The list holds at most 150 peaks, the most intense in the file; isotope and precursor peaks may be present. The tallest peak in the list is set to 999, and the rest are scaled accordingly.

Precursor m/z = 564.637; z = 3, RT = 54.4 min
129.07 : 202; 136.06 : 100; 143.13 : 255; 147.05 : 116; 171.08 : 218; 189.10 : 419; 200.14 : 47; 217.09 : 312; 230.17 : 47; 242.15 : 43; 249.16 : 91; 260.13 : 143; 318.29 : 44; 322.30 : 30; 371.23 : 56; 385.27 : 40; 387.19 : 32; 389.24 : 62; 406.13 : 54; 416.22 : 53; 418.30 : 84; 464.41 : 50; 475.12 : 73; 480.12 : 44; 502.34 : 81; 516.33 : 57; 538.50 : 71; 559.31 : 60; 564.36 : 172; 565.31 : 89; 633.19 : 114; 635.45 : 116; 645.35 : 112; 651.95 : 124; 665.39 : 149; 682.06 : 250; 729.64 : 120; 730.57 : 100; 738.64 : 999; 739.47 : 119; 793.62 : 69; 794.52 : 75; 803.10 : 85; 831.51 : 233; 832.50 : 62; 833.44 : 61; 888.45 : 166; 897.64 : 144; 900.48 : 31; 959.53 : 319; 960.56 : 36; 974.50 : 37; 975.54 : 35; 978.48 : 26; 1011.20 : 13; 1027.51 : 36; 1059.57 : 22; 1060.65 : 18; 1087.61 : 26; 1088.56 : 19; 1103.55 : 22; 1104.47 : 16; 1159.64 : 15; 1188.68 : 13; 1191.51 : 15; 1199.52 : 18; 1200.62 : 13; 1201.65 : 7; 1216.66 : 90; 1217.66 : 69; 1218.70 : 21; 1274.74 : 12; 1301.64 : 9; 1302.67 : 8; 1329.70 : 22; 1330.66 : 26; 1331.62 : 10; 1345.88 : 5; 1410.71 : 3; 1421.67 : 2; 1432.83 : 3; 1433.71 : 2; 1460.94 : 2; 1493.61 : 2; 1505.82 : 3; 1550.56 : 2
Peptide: SELDRINAQYLELK 99%
Mods: none
Theoretical neutral mass: 1690.8890 Da
Intensity explained: 45%
Bond coverage: 10 of 13
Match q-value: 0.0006
Source protein: HAUS augmin-like complex subunit 4 (Haus4, Q8BFT2)
Protein's organism: Mus musculus
Precursor neutral mass: 1690.889 Da
Stretches of unproven order: D4-I6, N7-A8
Marked peaks: y12++ at 738.64; a2 at 189.10; b2 at 217.09; y11++ at 682.06; y1-H2O at 129.07; y5 at 665.39; y2 at 260.13; y12-H2O++ at 729.64; y1 at 147.05; imm. Y at 136.06; y13++ at 803.10; y4 at 502.34; y6 at 793.62; y3 at 389.24; y3-H2O at 371.23; y2-H2O at 242.15; b9 at 1027.51; y8 at 978.48

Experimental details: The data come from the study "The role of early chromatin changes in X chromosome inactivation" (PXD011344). Source species: Mus musculus. The sample: strain: TX1072 female embryonic stem cell line or derived clone; material: embryonic stem cell nuclear extract; extract: anti-FLAG immunoprecipitation, on-bead digest. The sample was digested using trypsin. Instrument: Orbitrap Fusion, HCD. MS2 resolution: low (0.5 m/z tolerance).